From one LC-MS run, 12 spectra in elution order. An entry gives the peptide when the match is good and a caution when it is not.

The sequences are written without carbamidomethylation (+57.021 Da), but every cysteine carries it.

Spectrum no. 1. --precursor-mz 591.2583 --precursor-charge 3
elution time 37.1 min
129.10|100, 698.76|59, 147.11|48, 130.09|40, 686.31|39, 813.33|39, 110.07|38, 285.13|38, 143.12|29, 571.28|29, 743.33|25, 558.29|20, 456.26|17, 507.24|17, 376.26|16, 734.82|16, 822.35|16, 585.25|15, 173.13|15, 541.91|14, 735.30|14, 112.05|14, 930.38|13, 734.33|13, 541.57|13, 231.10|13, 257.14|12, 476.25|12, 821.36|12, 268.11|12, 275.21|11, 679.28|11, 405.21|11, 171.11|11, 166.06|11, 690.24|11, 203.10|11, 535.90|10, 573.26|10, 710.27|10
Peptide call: RVAEDDEDDDVDTKK with a sodium ion in place of a proton (+21.982 Da) (unlocalised)
How sure: fairly high
Explained peaks: 129.10 y1-H2O | 130.09 y1-NH3 | 143.12 int(VA-CO) | 147.11 y1 | 171.11 int(VA) | 257.14 y4²⁺ | 275.21 y2 | 376.26 y3 | 456.26 b4 | 571.28 b5 | 585.25 p-H2O³⁺ | 686.31 b6 | 690.24 b12-NH3²⁺ | 698.76 b12²⁺ | 813.33 b14²⁺ | 930.38 b8

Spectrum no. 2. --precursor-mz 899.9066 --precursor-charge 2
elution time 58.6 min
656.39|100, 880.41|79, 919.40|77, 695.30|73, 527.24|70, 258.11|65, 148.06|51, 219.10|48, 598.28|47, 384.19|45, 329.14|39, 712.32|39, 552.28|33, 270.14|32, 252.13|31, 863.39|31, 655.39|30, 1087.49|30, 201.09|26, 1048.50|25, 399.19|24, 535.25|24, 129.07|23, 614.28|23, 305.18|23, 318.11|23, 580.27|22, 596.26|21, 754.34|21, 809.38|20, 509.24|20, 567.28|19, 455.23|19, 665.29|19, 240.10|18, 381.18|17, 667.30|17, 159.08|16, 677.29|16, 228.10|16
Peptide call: AGEAPTANPAPATEQSSAE
How sure: medium
Explained peaks: 129.07 b2 | 148.06 y1 | 159.08 int(SA) | 201.09 y2-H2O | 219.10 y2 | 240.10 b3-H2O | 252.13 int(APT-H2O) | 258.11 b3 | 270.14 int(APT) | 329.14 b4 | 384.19 int(PTAN) | 399.19 int(EAPT) | 509.24 b6-H2O | 527.24 b6 | 552.28 int(PTANPA) | 567.28 int(PAPATE) | 580.27 b7-H2O | 598.28 b7 | 614.28 int(PATEQS) | 695.30 b8-NH3 | 712.32 b8 | 809.38 b9 | 863.39 b10-NH3 | 880.41 b10 | 919.40 y9 | 1048.50 b12 | 1087.49 y11

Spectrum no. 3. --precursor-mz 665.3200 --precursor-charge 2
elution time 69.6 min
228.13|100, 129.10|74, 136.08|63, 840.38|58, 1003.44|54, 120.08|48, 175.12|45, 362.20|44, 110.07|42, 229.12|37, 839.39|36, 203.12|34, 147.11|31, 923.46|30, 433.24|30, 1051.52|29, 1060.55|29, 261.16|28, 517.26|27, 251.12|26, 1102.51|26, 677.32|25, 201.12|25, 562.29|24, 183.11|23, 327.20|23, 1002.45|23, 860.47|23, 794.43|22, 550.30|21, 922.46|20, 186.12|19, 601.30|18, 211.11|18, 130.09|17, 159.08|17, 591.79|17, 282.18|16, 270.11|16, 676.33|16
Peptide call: INVYYN[Deamidated]EATGGK
How sure: fairly high
Precursor mass error: +0.5 ppm
Explained peaks: 129.10 y1-H2O | 130.09 y1-NH3 | 136.08 imm Y | 147.11 y1 | 159.08 int(TG) | 186.12 y2-H2O | 211.11 b2-NH3 | 228.13 b2 | 261.16 y3 | 327.20 b3 | 362.20 y4 | 433.24 y5 | 562.29 y6 | 677.32 y7 | 840.38 y8 | 1003.44 y9 | 1102.51 y10

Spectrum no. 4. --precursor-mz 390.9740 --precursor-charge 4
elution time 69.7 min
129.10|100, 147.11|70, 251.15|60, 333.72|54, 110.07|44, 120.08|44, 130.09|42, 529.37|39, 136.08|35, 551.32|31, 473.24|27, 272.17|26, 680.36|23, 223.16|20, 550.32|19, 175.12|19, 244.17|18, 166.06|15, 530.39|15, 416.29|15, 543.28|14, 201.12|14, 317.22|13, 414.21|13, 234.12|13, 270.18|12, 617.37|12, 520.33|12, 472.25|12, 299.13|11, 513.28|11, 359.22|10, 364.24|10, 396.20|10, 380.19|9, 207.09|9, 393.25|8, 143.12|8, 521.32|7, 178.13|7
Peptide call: IKIEHPGLSIGDT[Dehydrated]AK
How sure: very low
Not ruled out: IKIEHPGLSIGD[Dehydrated]TAK - very low
Same sequence; the site is what is uncertain.
Explained peaks under the best match: 110.07 imm H | 129.10 y1-H2O | 130.09 y1-NH3 | 147.11 y1 | 201.12 y2-NH3 | 380.19 int(IEH) | 473.24 y5

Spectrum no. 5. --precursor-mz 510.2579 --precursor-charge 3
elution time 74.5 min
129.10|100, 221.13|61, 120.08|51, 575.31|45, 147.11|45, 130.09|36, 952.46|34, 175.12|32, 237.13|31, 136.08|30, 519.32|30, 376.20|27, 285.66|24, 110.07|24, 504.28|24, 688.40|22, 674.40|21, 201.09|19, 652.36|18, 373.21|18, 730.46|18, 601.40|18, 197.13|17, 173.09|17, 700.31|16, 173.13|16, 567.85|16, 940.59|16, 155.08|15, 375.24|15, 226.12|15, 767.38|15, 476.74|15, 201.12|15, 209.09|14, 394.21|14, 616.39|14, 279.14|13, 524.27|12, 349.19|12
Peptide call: QFSANDKVYTVEK
How sure: very low
Not ruled out: EAAEVSEHAIMLAR isolated at M+2 - very low
Another sequence also explains some of the peaks.
Explained peaks under the best match: 120.08 imm F | 129.10 y1-H2O | 130.09 y1-NH3 | 136.08 imm Y | 147.11 y1

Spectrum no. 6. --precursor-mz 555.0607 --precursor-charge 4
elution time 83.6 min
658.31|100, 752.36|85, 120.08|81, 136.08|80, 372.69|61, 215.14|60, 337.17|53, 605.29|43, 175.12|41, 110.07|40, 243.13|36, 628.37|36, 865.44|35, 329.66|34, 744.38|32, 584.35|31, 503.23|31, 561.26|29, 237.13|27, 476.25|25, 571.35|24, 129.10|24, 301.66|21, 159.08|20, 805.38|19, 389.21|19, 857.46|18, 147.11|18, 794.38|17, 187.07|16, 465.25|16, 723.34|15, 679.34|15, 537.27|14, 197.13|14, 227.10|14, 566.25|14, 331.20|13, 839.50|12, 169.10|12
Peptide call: LEGHELPADLPPHLIPPSKR isolated at M+1
How sure: fairly high
Explained peaks: 110.07 imm H | 175.12 y1 | 215.14 a2 | 243.13 b2 | 566.25 b5 | 571.35 y10²⁺ | 584.35 y5 | 679.34 b6

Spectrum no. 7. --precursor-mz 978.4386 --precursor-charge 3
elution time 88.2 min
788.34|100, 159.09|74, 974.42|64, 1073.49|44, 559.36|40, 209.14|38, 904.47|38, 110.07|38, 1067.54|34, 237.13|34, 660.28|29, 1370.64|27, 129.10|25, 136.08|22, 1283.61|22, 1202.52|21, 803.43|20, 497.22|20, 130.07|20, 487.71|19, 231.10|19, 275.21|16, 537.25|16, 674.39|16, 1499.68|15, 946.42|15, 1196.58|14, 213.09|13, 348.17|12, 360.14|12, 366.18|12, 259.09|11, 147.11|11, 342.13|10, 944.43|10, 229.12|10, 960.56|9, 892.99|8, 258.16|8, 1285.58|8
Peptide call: HVEMYQWVETEESSEYTEDGQVKK isolated at M+2
How sure: high
Explained peaks: 110.07 imm H | 129.10 y1-H2O | 136.08 imm Y | 147.11 y1 | 159.09 imm W | 209.14 a2 | 213.09 int(ET-H2O) | 229.12 int(VE) | 231.10 int(ET) | 237.13 b2 | 259.09 int(EE) | 275.21 y2 | 342.13 int(ETE-H2O) | 348.17 b3-H2O | 360.14 int(ETE) | 366.18 b3 | 487.71 b7²⁺ | 497.22 b4 | 537.25 b8²⁺ | 559.36 y5 | 660.28 b5 | 674.39 y6 | 788.34 b6 | 803.43 y7 | 904.47 y8 | 946.42 a7 | 974.42 b7 | 1067.54 y9 | 1073.49 b8 | 1196.58 y10 | 1202.52 b9 | 1283.61 y11 | 1370.64 y12 | 1499.68 y13

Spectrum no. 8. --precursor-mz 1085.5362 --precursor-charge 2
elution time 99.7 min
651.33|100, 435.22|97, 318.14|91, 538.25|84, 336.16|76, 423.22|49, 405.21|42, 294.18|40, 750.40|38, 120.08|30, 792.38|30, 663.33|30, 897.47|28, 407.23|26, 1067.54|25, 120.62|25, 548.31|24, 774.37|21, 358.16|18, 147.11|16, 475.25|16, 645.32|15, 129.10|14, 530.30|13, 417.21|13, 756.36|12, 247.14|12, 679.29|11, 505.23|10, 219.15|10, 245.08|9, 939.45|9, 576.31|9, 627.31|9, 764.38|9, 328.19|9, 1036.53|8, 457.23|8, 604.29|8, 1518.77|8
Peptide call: GIVDQ[Deamidated]SQQAYQEAFEISKK
How sure: very low
Not ruled out: GIVDQSQQ[Deamidated]AYQEAFEISKK - very low; HPLYQKHQEALEM[Oxidation]ISNSK isolated at M+1 - very low; GIVDQSQ[Deamidated]QAYQEAFEISKK - very low
Explained peaks under the best match: 120.08 imm F | 129.10 y1-H2O | 147.11 y1

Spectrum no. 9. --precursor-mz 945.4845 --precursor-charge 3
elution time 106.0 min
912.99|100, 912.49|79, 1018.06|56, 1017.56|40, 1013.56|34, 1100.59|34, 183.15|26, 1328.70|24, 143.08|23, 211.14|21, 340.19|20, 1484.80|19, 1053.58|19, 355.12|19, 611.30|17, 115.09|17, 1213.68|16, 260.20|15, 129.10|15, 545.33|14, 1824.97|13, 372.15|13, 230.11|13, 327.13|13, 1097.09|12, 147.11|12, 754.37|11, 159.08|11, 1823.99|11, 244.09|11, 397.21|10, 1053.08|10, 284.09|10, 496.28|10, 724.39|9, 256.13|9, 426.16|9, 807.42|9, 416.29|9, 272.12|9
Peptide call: AAEN[Deamidated]GAQSAPLPLEGVDISPKQDEGVLK
How sure: low
Not ruled out: AAENGAQ[Deamidated]SAPLPLEGVDISPKQDEGVLK - very low
Same sequence; the site is what is uncertain.
Explained peaks under the best match: 115.09 a2 | 129.10 y1-H2O | 143.08 b2 | 147.11 y1 | 159.08 int(SA) | 183.15 int(PL-CO) | 211.14 int(PL) | 244.09 int(QD) | 256.13 int(SAP) | 260.20 y2 | 272.12 b3 | 340.19 int(PLE) | 372.15 int(N[Deamidated]GAQ) | 397.21 int(PLEG) | 416.29 y4 | 426.16 b5-H2O | 496.28 int(PLEGV) | 545.33 y5 | 611.30 int(PLEGVD) | 807.42 y15²⁺ | 912.49 y17²⁺ | 912.99 y17²⁺ 13C | 1013.56 y9 | 1017.56 y19²⁺ | 1018.06 y19²⁺ 13C | 1053.08 y20²⁺ | 1053.58 y20²⁺ 13C | 1100.59 y10 | 1213.68 y11 | 1328.70 y12 | 1484.80 y14 | 1823.99 y17

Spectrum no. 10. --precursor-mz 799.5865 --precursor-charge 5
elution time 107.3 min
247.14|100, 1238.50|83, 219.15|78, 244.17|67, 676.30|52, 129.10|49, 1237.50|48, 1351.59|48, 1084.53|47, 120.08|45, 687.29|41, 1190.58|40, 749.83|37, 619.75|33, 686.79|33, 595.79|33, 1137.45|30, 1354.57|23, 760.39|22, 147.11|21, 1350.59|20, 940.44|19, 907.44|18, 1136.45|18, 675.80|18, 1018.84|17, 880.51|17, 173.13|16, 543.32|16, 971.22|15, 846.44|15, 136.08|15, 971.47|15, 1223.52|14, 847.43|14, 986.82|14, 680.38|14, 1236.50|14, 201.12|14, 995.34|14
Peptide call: LSLEGDHSTPPSAYGSVKPYTN[Deamidated]FDAERDALNIETAVK
How sure: low
Not ruled out: LSLEGDHSTPPSAYGSVKPYTNFDAERDALN[Deamidated]IETAVK - very low
Same sequence; the site is what is uncertain.
Explained peaks under the best match: 120.08 imm F | 129.10 y1-H2O | 136.08 imm Y | 147.11 y1 | 173.13 a2 | 201.12 b2 | 846.44 y15²⁺ | 940.44 b9 | 1018.84 y28³⁺ | 1084.53 y19²⁺

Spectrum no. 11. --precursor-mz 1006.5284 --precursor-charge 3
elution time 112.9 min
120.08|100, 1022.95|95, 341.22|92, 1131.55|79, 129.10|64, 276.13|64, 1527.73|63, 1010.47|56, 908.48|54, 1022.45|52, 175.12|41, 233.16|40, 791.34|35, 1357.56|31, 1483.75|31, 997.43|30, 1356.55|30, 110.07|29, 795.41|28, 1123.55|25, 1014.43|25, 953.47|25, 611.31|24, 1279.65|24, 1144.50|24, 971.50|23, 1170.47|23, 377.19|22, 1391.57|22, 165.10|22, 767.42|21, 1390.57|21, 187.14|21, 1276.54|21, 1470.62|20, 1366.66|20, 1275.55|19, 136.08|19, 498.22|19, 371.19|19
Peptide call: APDVDIKGPNVDIKAPEVDVQGPEWSLK isolated at M+1
How sure: low
Explained peaks: 129.10 y1-H2O | 498.22 b5 | 611.31 b6 | 767.42 b15²⁺ | 1483.75 y13

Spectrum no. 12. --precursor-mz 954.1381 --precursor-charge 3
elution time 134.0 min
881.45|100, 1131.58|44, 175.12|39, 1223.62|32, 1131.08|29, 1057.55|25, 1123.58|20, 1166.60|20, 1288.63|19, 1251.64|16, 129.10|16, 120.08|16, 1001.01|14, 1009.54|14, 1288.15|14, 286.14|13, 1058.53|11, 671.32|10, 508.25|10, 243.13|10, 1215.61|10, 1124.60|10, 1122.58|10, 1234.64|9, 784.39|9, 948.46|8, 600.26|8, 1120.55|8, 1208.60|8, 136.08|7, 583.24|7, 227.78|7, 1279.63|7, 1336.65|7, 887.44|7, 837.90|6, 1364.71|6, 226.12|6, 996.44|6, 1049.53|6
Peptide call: not identified

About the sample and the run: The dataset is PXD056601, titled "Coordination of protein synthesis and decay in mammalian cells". Source species: Mus musculus. FASP digestion (TCEP reduction, iodoacetamide alkylation, trypsin/LysC), C18 StageTip desalting; nanoLC on 50 cm C18 column, 150 min gradient, Orbitrap Exploris 480, data-dependent HCD acquisition, label-free quantification. Enzyme: trypsin. Which instrument and fragmentation? Orbitrap Exploris 480 and HCD.